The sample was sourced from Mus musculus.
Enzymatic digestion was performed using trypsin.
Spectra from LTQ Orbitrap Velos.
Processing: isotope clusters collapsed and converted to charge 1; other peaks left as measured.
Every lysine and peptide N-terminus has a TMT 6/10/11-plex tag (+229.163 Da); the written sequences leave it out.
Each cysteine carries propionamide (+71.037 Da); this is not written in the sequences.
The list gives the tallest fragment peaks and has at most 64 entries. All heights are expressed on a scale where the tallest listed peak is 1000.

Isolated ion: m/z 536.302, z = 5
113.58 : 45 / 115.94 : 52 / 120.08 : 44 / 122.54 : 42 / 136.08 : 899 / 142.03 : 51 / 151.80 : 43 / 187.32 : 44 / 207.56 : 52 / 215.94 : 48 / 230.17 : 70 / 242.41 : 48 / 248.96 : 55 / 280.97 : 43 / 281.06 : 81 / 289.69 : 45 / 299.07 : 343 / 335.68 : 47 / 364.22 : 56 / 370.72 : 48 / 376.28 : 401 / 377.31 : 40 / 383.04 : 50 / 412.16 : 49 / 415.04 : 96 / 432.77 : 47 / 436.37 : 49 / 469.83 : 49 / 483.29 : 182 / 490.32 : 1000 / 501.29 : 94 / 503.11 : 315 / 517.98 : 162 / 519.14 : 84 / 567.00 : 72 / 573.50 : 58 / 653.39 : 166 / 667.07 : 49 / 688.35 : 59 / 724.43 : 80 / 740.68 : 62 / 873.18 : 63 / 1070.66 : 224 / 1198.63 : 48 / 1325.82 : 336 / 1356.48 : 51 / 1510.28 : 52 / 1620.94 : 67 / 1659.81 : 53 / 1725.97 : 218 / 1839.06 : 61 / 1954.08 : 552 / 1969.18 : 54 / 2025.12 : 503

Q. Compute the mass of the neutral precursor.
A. A neutral mass of 2676.474 Da follows from (m/z − 1.00728) × 5.

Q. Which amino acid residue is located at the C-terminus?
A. Lysine [K].

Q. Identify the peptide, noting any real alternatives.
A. LQFHNVKPECLDAYNK
Probability: 0.99

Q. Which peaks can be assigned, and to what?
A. 120.08 imm(F); 136.08 imm(Y); 230.17 tag ion; 376.28 y1; 490.32 y2; 517.98 b9(3+); 653.39 y3; 724.43 y4; 1325.82 b7; 1725.97 b10; 1839.06 b11; 1954.08 b12; 2025.12 b13

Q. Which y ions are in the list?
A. y1, y2, y3 and y4.

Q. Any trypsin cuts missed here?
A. No.

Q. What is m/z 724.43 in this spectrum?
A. The ion y4 gives the peak at m/z 724.43; it corresponds to the last 4 residues (AYNK), charge 1+.